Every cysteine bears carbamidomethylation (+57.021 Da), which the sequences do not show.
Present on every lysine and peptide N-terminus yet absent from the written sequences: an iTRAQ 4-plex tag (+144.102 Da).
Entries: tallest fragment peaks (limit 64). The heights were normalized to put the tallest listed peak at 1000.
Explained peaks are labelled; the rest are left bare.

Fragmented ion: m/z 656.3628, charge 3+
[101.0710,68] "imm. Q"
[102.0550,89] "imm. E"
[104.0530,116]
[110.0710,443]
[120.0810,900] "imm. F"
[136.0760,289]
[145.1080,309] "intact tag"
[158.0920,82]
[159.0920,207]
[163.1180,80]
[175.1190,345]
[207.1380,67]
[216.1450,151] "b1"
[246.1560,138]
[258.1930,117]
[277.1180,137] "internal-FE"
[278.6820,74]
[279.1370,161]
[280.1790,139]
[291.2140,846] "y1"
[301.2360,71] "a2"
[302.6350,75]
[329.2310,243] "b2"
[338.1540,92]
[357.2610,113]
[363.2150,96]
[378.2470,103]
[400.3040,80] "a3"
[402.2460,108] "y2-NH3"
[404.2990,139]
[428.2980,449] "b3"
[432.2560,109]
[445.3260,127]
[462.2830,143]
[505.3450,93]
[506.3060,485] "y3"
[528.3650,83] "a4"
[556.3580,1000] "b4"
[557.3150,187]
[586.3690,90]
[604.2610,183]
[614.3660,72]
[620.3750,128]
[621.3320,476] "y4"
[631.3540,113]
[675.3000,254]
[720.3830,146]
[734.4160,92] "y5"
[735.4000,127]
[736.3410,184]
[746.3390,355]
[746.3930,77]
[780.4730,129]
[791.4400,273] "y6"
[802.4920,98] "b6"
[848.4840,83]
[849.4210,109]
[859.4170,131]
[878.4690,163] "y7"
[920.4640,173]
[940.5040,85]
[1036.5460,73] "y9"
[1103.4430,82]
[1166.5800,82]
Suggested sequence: AIVQVFEGTSGIDSQK
Assignment confidence: confident
PTMs: only the fixed ones
Mass error: +2.6 ppm
Backbone bonds with an ion: 12 of 15
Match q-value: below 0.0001
Protein match: V-type proton ATPase subunit B, kidney isoform (Atp6v1b1, Q91YH6)
Protein positions: 88-103
Species: Mus musculus
Order not shown by the fragments: V5-F6, G8-T9, S14-Q15

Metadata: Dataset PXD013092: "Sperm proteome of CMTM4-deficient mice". The analysed material came from Mus musculus. Conditions of this sample: material: sperm; itraq mix: Cmtm4 knockout and wild type. Protease: trypsin. Mass spectrometer: Q Exactive.